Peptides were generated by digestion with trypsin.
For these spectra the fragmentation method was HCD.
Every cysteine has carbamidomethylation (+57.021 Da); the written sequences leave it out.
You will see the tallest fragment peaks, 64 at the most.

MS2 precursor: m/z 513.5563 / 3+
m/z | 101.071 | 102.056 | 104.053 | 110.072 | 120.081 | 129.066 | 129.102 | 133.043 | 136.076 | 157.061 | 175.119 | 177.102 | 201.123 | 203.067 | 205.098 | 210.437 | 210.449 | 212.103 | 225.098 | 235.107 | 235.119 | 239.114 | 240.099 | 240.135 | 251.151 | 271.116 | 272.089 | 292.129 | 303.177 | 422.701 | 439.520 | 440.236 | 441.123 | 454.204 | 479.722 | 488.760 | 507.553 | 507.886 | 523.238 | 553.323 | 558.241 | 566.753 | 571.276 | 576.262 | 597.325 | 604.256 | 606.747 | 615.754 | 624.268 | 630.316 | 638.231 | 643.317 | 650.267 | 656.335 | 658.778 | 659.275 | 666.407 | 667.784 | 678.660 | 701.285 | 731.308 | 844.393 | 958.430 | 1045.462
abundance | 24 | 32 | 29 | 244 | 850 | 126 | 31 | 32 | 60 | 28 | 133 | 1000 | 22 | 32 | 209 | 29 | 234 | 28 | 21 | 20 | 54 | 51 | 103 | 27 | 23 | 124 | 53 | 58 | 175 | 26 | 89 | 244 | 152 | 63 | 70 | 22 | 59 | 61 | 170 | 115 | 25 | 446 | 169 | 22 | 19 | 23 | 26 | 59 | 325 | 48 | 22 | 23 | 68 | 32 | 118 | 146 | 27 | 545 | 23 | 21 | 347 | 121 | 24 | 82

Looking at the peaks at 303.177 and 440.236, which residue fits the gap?
gap=137.059; residue=histidine (H); residue mass=137.059

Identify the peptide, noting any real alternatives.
{"GFSN[Deamidated]SSNLCMHQR": 0.99}

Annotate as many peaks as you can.
a2 177.10
F immonium 120.08
y11++ 667.78
y9++ 566.75
y5 731.31
y10++ 624.27
H immonium 110.07
y3 440.24
b2 205.10
y2 303.18
y8++ 523.24
y4 571.28
y11-NH3++ 659.28
y1 175.12
y6 844.39
y11-H2O++ 658.78
y8 1045.46
y7++ 479.72
parent-H2O+++ 13C 507.89
y10-NH3++ 615.75
parent-H2O+++ 507.55
b3 292.13
int SN[Deamidated] 203.07
C(cam) immonium 133.04
M immonium 104.05
y6++ 422.70
y9-NH3++ 558.24
Q immonium 101.07
y7 958.43
int FS 235.11

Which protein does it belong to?
Zinc finger protein 664 (ZNF664, Q8N3J9), residues 123 to 135.

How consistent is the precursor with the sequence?
The calculated m/z comes out at 513.5540, for an error of +4.5 ppm.